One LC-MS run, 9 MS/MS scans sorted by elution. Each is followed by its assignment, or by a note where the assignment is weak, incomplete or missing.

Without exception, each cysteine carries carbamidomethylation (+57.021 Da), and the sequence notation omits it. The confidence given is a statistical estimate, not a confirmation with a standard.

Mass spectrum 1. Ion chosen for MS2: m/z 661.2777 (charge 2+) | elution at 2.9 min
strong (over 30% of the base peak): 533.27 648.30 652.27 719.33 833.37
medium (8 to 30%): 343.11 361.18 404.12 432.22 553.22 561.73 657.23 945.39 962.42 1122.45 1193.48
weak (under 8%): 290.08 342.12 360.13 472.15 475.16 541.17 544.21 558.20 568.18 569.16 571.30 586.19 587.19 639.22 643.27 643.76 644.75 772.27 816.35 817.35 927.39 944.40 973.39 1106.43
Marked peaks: 290.08 = internal CQ[+0.9840], 342.12 = b3-H2O, 343.11 = b3-NH3, 360.13 = b3, 361.18 = y3, 404.12 = internal CQ[+0.9840]N, 432.22 = y4, 472.15 = b4-NH3, 475.16 = internal ACQ[+0.9840]N, 533.27 = y5, 553.22 = y10-NH3++, 561.73 = y10++, 586.19 = b5-NH3, 648.30 = y6, 652.27 = parent-H2O++, 657.23 = b6-NH3, 719.33 = y7, 816.35 = y8-NH3, 833.37 = y8, 944.40 = y9-H2O, 945.39 = y9-NH3, 962.42 = y9, 1122.45 = y10, 1193.48 = y11
Best candidate: QACQ[+0.9840]NADTAGER
Chance of being right: 99%
PTMs: deamidation on Q4; Molecular formula: C49H80N18O23S; Measured neutral mass: 1320.541 Da; Order taken from the database: G10-R12

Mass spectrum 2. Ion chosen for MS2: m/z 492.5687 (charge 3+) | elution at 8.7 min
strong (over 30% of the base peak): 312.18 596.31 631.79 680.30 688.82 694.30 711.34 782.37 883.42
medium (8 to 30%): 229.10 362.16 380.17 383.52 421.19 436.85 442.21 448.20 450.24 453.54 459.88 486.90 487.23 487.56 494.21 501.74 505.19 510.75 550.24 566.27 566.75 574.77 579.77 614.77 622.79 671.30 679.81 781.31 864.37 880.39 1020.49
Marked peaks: 229.10 = internal NN, 312.18 = y2, 380.17 = internal NQH, 383.52 = y9+++, 442.21 = y7++, 486.90 = parent-NH3+++, 494.21 = internal NNQH, 501.74 = y8-H2O++, 510.75 = y8++, 566.27 = y9-NH3++, 574.77 = y9++, 596.31 = y4, 622.79 = y10-H2O++, 631.79 = y10++, 679.81 = y11-H2O++, 680.30 = y11-NH3++, 688.82 = y11++, 694.30 = y5-NH3, 711.34 = y5, 782.37 = y6, 880.39 = b8, 883.42 = y7, 1020.49 = y8
Best candidate: VNNQHTADFHHR
Chance of being right: 99%
PTMs: none; Molecular formula: C62H90N24O19; Protein match: Galectin (XAT740_LOCUS47207, A0A816AIW4); Measured neutral mass: 1474.684 Da; Specificity: one end was not made by the enzyme; Order taken from the database: F9-H10, H11-R12

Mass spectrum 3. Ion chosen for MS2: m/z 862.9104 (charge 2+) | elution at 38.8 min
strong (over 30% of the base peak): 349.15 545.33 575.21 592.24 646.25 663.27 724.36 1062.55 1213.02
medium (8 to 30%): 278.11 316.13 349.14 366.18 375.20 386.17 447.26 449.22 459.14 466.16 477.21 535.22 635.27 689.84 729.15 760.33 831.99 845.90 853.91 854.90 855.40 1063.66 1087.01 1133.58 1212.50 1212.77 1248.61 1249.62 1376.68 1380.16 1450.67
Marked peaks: 278.11 = b2, 349.15 = b3, 386.17 = internal AQDA, 477.21 = b4, 545.33 = y5, 575.21 = b5-NH3, 592.24 = b5, 646.25 = b6-NH3, 663.27 = b6, 724.36 = y13++, 760.33 = b7, 853.91 = parent-H2O++, 1062.55 = y9, 1133.58 = y10, 1248.61 = y11, 1376.68 = y12
Best candidate: YNAQDAPQYEVGVE[+14.0157]K
Chance of being right: 80%
Measured neutral mass: 1723.806 Da

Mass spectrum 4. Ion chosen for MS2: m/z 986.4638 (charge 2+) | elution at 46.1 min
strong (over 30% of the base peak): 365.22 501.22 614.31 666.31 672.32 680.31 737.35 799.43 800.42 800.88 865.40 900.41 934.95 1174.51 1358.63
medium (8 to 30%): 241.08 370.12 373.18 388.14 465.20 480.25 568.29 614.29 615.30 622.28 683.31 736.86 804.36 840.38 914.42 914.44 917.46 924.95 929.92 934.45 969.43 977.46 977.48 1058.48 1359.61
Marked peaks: 365.22 = y3, 370.12 = internal EEE-H2O, 388.14 = internal EEE, 480.25 = y4, 501.22 = b4, 614.31 = b5, 666.31 = y6, 737.35 = y7, 900.41 = y8
Best candidate: IEEELGNNATYAGEDAFK isolated at M+1
Chance of being right: 80%
Measured neutral mass: 1970.913 Da (M+1 peak)

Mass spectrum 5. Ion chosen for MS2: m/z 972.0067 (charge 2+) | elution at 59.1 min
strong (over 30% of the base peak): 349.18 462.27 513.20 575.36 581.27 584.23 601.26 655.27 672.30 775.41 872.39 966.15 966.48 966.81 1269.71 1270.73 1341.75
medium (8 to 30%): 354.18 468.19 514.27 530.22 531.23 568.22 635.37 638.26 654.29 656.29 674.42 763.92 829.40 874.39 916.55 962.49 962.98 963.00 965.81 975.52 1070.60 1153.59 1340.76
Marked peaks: 468.19 = b4, 581.27 = b5, 872.39 = b7, 962.49 = parent-H2O++, 962.98 = parent-NH3++, 1070.60 = y11
Best candidate: NDTHIYQPGWTLAGAGLK isolated at M+1
Chance of being right: 40%
Measured neutral mass: 1941.999 Da (M+1 peak)

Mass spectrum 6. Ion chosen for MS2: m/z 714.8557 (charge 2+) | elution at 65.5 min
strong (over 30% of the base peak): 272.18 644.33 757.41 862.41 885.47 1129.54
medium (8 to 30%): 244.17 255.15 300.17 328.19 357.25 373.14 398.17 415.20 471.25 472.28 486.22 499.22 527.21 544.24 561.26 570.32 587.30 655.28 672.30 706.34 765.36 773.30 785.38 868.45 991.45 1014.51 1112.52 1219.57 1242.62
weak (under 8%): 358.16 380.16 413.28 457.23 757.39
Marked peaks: nothing assigned
Best candidate: unknown
Measured neutral mass: 1427.697 Da

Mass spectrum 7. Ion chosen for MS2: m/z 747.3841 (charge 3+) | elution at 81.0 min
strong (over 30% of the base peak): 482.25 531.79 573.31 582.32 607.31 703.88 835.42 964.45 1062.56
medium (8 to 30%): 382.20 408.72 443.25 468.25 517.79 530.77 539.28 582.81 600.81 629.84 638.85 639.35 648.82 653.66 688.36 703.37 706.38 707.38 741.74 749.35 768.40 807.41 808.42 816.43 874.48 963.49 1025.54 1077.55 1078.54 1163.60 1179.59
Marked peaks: 408.72 = b7++, 443.25 = internal VTLE, 482.25 = b8++, 531.79 = b9++, 539.28 = y10++, 573.31 = b10-H2O++, 582.32 = b10++, 607.31 = y6, 629.84 = b11-H2O++, 638.85 = b11++, 688.36 = y7-H2O, 703.37 = b12++, 706.38 = y7, 808.42 = b14-H2O++, 816.43 = b7, 835.42 = y8, 963.49 = b8, 964.45 = y9, 1062.56 = b9, 1077.55 = y10, 1163.60 = b10
Best candidate: PPIEHELFVTLEEVSNGTTK
Chance of being right: 90%
PTMs: none; Molecular formula: C100H158N24O34; Measured neutral mass: 2239.130 Da; Specificity: one end was not made by the enzyme; Order taken from the database: P1-L7, S15-K20

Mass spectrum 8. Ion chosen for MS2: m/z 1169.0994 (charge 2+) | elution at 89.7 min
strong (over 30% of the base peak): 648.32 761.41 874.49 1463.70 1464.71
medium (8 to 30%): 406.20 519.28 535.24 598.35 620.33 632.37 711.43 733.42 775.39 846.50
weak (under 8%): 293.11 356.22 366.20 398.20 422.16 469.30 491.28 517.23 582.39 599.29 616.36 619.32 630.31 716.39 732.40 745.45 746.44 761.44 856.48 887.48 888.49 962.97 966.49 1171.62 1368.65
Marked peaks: nothing assigned
Best candidate: not identified
Measured neutral mass: 2336.184 Da

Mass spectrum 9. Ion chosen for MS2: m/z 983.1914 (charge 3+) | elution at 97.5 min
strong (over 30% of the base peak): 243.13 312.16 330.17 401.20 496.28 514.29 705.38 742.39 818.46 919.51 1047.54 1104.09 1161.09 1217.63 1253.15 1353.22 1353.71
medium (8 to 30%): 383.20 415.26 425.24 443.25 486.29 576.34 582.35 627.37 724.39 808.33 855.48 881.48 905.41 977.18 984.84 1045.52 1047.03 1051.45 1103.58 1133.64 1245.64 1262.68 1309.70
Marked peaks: nothing assigned
Best candidate: not identified
Measured neutral mass: 2946.552 Da

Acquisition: The sample derives from Adineta vaga. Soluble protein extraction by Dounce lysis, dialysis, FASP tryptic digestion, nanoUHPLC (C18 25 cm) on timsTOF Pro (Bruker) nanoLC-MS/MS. Protease for the digest: trypsin. MS used: timsTOF Pro.